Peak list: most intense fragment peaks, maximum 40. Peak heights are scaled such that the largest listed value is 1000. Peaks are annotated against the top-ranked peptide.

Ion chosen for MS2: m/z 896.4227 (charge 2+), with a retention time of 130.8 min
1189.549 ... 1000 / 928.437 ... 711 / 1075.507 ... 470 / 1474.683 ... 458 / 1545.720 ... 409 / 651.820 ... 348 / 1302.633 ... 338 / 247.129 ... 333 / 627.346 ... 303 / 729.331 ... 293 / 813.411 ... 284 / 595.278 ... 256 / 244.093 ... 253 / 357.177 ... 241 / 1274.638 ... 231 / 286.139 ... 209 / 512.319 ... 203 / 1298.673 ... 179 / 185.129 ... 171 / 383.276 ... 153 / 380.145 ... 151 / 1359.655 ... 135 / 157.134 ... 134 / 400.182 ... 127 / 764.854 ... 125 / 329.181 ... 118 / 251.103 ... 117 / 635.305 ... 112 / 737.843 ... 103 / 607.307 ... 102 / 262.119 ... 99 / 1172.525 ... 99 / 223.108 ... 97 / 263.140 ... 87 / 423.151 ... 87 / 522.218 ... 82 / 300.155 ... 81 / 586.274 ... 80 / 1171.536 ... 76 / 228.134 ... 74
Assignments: y2 (247.129), b3 (383.276), b4 (512.319), b5 (627.346), b7 (813.411), b8 (928.437), b9 (1075.507), b10 (1189.549), b10++ (595.278), b11 (1302.633), b11++ (651.820), b12 (1359.655), b13 (1474.683), b13++ (737.843), b14 (1545.720), y3-H2O (300.155), b10-H2O (1171.536), b10-NH3 (1172.525), b10-H2O++ (586.274), b13-NH3++ (729.331), b14-NH3++ (764.854), a11 (1274.638), int AL-CO (157.134), int AL (185.129), int NL (228.134), int GDA (244.093), int FN (262.119), int LGD (286.139), int LGDA (357.177), int NLGD (400.182)
Proposed peptide: RLLEDGEDFNLGDALD
Reliability: near certain, 99%
PTMs: none
Elemental formula: C76H118N20O30
Theoretical neutral mass: 1790.8323 Da
Protein: Keratin, type I cytoskeletal 18 (KRT18, P05783)
Location: 382-397
Specificity: one end was not made by the enzyme
Residues whose order the peaks leave open: R1-L3, G6-E7, L15-D16

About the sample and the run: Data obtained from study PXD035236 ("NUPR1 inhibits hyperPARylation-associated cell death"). This one is from Homo sapiens. Recorded for this sample: strain: MiaPaCa-2; material: cell lysate immunoprecipitate; genotype: Flag-NUPR1 overexpression; treatment: control (complete DMEM); time: 24 h; extract: anti-Flag immunoprecipitation. The sample was digested using trypsin. The spectra come from Q Exactive Plus, and fragmentation was by HCD.